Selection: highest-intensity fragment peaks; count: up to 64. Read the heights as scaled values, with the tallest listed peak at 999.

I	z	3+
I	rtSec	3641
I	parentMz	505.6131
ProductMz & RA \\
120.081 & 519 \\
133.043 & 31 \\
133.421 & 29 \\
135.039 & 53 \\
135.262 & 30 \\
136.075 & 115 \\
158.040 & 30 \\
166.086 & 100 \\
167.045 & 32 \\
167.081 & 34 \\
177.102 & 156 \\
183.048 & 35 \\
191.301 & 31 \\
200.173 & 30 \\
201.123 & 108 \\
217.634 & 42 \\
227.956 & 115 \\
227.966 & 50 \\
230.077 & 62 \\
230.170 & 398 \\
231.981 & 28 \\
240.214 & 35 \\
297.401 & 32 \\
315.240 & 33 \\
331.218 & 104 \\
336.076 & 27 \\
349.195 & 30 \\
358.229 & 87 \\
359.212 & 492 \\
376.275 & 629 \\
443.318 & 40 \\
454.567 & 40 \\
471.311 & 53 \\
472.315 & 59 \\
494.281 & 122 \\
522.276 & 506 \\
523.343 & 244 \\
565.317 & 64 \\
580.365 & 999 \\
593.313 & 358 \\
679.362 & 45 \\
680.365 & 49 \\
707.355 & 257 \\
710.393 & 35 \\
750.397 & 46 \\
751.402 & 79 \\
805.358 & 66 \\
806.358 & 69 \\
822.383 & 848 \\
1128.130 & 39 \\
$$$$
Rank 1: [TMT6plex]-EYANDIGFK[TMT6plex] (confidence 0.99)
Modifications: a TMT 6/10/11-plex tag on the N-terminus and a TMT 6/10/11-plex tag on K9; Chemical formula: C64[13C]8H109N13[15N]2O20; Theoretical neutral mass: 1513.8182 Da; Mass error: -0.5 ppm; Share of listed intensity explained: 78%; Backbone bonds with an ion: 8 of 8
Labelled peaks:
  120.081 Imm-F
  136.075 Imm-Y
  230.077 internal ND
  230.170 tag ion
  331.218 a1
  359.212 b1
  376.275 y1
  494.281 a2
  522.276 b2
  523.343 y2
  565.317 a3
  580.365 y3
  593.313 b3
  679.362 a4
  707.355 b4
  805.358 b5-NH3
  822.383 b5

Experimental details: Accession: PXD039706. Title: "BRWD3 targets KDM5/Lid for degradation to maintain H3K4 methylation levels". The sample was prepared from Drosophila melanogaster. Sample details: material: embryos; time: 18-24 h after egg laying; extract: anti-HA immunoprecipitation; mixed conditions: BRWD3-HA IP and Oregon-R control IP, 3 replicates each. Digestion enzyme: trypsin. Precursors were fragmented using HCD; instrument: Orbitrap Fusion.